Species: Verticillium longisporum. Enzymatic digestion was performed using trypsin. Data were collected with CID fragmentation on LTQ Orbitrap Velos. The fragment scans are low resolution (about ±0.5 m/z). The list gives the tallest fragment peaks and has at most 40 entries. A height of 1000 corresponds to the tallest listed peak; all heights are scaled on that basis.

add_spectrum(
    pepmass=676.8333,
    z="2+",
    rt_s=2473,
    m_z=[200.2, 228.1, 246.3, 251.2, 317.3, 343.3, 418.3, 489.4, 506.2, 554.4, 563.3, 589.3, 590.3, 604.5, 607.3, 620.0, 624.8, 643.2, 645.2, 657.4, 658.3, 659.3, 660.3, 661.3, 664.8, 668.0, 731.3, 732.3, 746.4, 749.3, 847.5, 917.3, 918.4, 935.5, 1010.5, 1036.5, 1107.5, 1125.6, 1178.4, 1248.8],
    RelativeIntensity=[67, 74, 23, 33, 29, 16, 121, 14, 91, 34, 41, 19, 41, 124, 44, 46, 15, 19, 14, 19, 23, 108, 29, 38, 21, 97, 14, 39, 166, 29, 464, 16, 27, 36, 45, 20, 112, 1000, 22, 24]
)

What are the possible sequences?
NIDYTAAWTAAR
Reliability: firm, 99%
Next best: none found

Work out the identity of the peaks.
mz,ion
246.3,y2
317.3,y3
418.3,y4
604.5,y5
746.4,y7
847.5,y8
1010.5,y9
1125.6,y10
563.3,y10++
620.0,y11++
228.1,b2
343.3,b3
506.2,b4
607.3,b5
749.3,b7
935.5,b8
1036.5,b9
1107.5,b10
657.4,y6-H2O
658.3,y6-NH3
589.3,b5-H2O
590.3,b5-NH3
661.3,b6-NH3
731.3,b7-H2O
732.3,b7-NH3
918.4,b8-NH3
200.2,a2
668.0,precursor-H2O++

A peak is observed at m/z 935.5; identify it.
The ion at m/z 935.5 is b8, corresponding to the first 8 residues (NIDYTAAW), charge 1+.

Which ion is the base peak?
The signal at m/z 1125.6 corresponds to y10, namely the last 10 residues (DYTAAWTAAR), charge 1+.